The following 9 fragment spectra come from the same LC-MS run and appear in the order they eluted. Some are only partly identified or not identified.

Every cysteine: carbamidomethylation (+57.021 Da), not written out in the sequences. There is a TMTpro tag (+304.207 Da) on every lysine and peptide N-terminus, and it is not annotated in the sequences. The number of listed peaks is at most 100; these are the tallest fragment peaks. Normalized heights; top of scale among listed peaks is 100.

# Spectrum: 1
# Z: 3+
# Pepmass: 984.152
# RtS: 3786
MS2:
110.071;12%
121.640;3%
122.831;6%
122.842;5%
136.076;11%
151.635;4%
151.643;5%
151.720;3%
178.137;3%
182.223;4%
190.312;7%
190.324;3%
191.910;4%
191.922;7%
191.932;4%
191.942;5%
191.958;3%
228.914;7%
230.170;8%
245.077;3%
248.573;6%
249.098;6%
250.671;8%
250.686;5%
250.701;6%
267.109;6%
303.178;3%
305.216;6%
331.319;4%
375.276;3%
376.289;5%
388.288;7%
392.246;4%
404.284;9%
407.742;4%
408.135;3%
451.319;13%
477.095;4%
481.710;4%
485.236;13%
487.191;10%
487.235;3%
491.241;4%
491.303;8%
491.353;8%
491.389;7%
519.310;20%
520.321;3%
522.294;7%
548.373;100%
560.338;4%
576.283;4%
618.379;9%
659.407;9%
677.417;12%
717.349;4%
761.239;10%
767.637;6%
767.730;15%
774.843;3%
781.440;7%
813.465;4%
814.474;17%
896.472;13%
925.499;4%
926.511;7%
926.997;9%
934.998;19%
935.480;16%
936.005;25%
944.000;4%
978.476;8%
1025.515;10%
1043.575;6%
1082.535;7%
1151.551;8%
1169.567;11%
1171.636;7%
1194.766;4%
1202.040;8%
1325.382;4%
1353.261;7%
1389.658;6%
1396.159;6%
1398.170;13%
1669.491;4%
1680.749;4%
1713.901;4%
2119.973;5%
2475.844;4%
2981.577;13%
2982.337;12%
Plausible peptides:
1. VDVYDEGSYTCSVQTQHEPK (99%)
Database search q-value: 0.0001; Taxon: Mus musculus
Marked peaks:
ion	m/z
y2	548.373
b2	519.310
y4	814.474
y1	451.319
b5	896.472
imm. H	110.071
y3	677.417
b8	1169.567
imm. Y	136.076
b6	1025.515
b3	618.379
b1	404.284
y3-H2O	659.407
p-NH3^3	978.476
b18^2	1202.040
b8-H2O	1151.551
y6^2	522.294
b7	1082.535
y7	1171.636
b4	781.440
y6	1043.575
int. HE	267.109
int. HE-H2O	249.098
whole tag	305.216
a1	376.289
b12	1680.749
y4^2	407.742
y5-NH3	925.499
int. DE	245.077

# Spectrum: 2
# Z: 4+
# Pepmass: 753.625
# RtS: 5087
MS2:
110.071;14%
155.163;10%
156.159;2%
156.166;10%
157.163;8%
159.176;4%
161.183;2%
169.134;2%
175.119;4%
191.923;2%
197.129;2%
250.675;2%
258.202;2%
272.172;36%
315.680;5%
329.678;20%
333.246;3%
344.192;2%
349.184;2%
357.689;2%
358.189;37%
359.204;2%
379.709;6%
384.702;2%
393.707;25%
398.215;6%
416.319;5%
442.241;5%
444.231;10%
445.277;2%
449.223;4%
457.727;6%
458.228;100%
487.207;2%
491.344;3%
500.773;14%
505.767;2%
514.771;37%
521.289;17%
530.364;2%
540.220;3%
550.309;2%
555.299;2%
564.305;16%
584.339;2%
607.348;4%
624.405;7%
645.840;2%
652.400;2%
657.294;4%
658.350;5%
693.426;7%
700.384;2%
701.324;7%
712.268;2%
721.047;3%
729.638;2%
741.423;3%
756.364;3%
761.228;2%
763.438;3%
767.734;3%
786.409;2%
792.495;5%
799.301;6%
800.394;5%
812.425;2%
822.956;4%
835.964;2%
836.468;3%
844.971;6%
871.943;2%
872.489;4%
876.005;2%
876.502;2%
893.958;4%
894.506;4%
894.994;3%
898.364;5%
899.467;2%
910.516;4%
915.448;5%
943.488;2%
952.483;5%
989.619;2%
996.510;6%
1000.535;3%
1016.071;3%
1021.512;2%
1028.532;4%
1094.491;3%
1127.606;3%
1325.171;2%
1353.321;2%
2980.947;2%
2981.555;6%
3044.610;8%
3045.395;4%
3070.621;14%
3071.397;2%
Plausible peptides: unassigned

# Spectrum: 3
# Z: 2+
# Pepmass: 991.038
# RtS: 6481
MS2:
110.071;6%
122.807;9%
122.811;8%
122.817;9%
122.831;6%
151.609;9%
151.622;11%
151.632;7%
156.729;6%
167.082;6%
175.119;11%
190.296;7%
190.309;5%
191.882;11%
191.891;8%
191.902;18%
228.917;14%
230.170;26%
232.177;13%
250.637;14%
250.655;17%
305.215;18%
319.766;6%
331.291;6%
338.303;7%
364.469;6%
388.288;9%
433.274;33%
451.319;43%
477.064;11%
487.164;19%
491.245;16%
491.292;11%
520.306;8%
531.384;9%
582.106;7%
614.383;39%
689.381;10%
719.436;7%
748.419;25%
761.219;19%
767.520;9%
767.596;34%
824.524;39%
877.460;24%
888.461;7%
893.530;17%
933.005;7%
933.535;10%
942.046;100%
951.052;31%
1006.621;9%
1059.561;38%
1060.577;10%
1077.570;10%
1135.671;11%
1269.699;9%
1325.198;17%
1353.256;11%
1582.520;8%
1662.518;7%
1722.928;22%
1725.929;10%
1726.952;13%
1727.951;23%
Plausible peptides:
1. QSLDELS(ph)PIYK (95%)
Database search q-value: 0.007; Taxon: Mus musculus
Marked peaks:
ion	m/z
p-H3PO4^2	942.046
y1	451.319
y4	824.524
y2	614.383
b7-H3PO4	1059.561
b1	433.274
b4	748.419
b5	877.460
whole tag	305.215
y7-H3PO4	1135.671
b9-H3PO4	1269.699
y6-H3PO4	1006.621
b2	520.306

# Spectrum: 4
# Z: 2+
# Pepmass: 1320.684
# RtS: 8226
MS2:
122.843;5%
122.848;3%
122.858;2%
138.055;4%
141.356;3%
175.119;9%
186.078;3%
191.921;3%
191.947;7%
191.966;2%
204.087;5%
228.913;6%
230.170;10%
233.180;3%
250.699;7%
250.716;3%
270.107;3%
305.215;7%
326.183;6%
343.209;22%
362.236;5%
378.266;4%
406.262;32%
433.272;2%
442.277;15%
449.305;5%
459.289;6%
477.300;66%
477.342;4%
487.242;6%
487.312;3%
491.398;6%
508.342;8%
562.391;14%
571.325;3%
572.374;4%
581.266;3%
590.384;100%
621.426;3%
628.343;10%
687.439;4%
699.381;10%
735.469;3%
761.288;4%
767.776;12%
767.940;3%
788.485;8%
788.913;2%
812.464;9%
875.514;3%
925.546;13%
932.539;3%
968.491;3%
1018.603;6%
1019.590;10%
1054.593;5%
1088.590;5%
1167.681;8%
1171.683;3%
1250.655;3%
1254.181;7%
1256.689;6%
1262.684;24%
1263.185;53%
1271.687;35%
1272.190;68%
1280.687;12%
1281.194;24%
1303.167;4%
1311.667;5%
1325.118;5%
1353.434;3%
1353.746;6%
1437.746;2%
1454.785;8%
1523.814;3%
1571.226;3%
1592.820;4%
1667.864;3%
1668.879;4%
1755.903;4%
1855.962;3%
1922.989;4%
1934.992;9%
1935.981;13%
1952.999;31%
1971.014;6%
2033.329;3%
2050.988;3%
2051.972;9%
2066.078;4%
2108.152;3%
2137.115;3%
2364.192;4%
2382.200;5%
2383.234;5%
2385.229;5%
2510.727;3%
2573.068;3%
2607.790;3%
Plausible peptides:
1. TALPTSGSS(ph)TGELELLAGEVPAR (65%)
2. TALPTSGS(ph)STGELELLAGEVPAR (35%)
These differ only in where the modification sits.
Taxon: Mus musculus
Marked peaks for the leading candidate:
ion	m/z
b3	590.384
p-H3PO4^2 isotope	1272.190
b2	477.300
p-H3PO4^2	1271.687
b1	406.262
y20-H3PO4	1952.999
y3	343.209
y4	442.277
a3	562.391
y9	925.546
y7	699.381
y6	628.343
y1	175.119
y8	812.464
y11	1167.681
y14	1454.785
b5	788.485
whole tag	305.215
y13	1353.746
y3-NH3	326.183
b2-H2O	459.289
a2	449.305
b9-H3PO4	1088.590
y10	1054.593
p-H2O^2	1311.667
y21-H3PO4	2066.078
y17-H3PO4 isotope	1668.879
a1	378.266
b4	687.439
b3-H2O	572.374
y22-H3PO4	2137.115
y15-H3PO4	1523.814
y19-H3PO4	1855.962
y20	2050.988
y17-H3PO4	1667.864
y5	571.325
b7	932.539
b6	875.514
y14-NH3	1437.746

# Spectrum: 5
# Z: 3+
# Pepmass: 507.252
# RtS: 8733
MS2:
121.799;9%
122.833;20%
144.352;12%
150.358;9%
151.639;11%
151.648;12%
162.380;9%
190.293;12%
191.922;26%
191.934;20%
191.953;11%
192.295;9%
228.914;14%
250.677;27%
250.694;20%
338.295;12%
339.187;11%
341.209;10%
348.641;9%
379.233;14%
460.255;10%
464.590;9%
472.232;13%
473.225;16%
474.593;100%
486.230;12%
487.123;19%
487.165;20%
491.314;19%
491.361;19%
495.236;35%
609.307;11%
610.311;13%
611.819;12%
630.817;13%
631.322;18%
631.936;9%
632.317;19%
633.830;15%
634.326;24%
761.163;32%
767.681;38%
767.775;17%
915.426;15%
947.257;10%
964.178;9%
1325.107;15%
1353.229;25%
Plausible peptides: unassigned

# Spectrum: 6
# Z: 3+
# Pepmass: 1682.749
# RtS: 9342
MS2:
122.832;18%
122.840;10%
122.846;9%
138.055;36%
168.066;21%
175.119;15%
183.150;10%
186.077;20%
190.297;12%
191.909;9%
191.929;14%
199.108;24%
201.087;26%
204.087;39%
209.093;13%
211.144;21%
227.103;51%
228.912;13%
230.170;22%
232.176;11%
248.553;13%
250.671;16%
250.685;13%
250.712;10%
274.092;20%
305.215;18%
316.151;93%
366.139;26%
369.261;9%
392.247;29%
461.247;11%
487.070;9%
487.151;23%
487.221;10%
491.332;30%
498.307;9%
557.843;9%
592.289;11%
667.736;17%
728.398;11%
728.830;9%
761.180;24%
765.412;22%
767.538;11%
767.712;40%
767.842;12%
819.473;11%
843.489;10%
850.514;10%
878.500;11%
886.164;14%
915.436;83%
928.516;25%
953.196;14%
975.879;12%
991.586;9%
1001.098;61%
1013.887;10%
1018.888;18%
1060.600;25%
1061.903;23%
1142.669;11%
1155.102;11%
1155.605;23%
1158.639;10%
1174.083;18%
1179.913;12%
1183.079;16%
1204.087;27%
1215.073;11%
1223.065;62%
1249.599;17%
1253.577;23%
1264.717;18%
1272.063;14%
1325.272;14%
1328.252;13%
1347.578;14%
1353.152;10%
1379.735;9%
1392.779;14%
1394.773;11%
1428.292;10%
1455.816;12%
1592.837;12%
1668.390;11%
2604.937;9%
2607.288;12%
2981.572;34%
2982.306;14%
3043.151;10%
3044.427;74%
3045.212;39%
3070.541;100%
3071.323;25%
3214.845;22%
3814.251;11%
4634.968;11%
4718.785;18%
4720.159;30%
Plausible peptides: no confident match

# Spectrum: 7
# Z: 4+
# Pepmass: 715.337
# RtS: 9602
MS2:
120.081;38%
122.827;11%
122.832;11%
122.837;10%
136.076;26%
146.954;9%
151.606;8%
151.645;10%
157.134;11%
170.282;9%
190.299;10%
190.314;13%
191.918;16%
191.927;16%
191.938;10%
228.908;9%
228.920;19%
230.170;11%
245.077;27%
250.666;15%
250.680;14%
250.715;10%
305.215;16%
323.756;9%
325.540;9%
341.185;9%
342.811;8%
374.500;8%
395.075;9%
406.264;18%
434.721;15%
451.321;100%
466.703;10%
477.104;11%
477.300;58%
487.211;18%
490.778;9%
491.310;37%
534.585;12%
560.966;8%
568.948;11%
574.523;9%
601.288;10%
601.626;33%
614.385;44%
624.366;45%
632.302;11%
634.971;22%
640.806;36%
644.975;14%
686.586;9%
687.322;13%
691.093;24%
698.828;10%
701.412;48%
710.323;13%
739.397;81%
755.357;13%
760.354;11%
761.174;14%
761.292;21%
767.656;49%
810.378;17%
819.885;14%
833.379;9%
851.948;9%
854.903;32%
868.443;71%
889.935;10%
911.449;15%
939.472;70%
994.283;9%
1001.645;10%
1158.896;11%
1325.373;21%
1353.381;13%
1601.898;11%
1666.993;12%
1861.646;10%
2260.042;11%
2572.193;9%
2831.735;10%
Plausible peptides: no peptide assigned

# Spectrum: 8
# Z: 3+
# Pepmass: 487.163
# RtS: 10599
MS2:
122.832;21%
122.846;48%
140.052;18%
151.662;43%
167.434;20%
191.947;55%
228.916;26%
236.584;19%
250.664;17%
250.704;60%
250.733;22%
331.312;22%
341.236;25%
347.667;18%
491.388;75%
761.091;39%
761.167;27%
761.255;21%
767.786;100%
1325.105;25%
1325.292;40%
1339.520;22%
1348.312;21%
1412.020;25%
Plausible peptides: no reliable match

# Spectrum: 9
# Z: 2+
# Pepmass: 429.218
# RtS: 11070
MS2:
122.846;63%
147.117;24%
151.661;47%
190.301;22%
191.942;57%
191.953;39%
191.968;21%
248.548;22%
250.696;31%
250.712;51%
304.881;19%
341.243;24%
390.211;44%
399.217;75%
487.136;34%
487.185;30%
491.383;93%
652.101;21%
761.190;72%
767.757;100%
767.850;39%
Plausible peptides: unknown

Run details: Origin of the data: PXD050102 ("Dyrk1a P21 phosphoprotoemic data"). The sample was sourced from Mus musculus. Whole brains snap-frozen, trypsin-digested, fractionated by solid-phase extraction; phosphopeptides enriched by site-specific antibody immunoaffinity (protein A beads); LC-MS/MS on Orbitrap Fusion. Experimental condition: material: whole brain; time: postnatal day 21; extract: phosphopeptide immunoaffinity enrichment. Digest: trypsin. Instrument used: Orbitrap Fusion. Fragmentation used: HCD.